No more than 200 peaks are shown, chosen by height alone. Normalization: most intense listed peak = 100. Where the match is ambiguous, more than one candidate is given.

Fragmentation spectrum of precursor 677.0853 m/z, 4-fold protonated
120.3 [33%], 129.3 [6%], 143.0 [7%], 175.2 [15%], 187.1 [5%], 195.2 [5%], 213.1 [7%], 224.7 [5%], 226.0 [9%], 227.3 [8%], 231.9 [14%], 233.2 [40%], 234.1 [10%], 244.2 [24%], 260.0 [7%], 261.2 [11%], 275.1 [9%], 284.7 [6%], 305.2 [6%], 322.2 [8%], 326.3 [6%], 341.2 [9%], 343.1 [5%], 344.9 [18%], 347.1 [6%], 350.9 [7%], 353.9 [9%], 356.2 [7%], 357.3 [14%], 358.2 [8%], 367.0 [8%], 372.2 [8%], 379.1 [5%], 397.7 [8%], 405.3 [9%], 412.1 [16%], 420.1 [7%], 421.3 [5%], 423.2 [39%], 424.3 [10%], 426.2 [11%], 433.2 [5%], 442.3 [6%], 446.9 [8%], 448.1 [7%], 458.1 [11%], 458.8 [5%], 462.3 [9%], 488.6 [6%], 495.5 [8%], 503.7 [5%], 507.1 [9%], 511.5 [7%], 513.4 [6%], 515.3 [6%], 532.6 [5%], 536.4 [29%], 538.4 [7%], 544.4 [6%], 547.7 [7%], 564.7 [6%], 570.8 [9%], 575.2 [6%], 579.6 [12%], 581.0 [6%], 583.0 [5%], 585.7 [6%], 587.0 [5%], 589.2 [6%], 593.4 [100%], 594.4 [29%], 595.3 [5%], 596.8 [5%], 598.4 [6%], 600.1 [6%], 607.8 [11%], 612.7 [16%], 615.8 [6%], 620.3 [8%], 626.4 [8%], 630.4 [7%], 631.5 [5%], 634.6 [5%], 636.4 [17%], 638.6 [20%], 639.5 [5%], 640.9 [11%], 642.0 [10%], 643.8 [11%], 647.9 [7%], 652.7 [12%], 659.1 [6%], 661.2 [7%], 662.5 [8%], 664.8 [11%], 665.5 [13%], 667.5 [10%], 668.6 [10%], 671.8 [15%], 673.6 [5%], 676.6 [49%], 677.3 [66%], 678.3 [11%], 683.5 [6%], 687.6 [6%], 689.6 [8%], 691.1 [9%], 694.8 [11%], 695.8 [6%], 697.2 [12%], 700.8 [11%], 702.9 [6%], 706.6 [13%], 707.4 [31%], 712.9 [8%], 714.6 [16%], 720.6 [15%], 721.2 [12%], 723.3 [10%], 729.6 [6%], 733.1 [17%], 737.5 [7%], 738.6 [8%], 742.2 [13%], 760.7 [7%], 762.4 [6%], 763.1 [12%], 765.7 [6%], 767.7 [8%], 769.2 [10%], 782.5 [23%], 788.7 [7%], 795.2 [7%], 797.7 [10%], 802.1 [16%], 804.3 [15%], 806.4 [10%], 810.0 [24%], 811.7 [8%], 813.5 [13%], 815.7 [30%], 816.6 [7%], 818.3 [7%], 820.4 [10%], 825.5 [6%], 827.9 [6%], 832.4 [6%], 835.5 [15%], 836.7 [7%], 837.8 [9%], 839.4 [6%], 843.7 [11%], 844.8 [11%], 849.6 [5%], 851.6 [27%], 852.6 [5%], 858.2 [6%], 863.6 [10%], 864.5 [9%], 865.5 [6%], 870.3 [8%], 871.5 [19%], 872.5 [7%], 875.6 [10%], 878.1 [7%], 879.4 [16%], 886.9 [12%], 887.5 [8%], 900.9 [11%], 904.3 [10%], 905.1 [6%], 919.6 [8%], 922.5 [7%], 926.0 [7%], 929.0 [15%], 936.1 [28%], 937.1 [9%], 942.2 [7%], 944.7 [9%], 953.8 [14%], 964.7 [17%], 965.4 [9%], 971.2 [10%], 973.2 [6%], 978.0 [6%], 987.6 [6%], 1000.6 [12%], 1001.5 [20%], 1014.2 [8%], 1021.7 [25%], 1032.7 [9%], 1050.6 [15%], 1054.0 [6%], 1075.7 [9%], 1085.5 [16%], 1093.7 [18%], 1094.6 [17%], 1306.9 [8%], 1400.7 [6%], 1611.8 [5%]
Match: LFC(+57.02)VSGHVNKPC(+57.02)NVEEELGITFR, firm
Modifications: carbamidomethylation on C3 and carbamidomethylation on C12
Chemical formula: C118H185N33O36S2
Monoisotopic mass: 2704.3101 Da
Share of listed intensity explained: 24%
Bond coverage: 12 of 22
Marked peaks: imm. F (120.3) | y1 (175.2) | a2 (233.2) | b2 (261.2) | y2 (322.2) | y3-H2O (405.3) | y3 (423.2) | y3 iso1 (424.3) | y4 (536.4) | y5 (593.4) | y5 iso1 (594.4) | b12^2+ or y18^3+ (700.8) | y6 (706.6) | y13^2+ (782.5) | y21^3+ (815.7) | y7 (835.5) | b15^2+ (871.5) | b16^2+ (936.1) | y8 (964.7) | b17^2+ (1000.6) | y17^2+ (1021.7) | y9 or y19^2+ (1093.7) | y11 (1306.9)

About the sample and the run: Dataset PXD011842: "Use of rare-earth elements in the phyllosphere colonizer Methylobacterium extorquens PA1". Derived from Methylorubrum extorquens PA1. Conditions of this sample: strain: PA1; material: bacterial cells; setting: in planta (Arabidopsis thaliana phyllosphere). Peptides were generated by digestion with trypsin. Spectra were acquired by HCD fragmentation; the instrument was Orbitrap Fusion. Expect fragment mass errors of up to 0.5 m/z.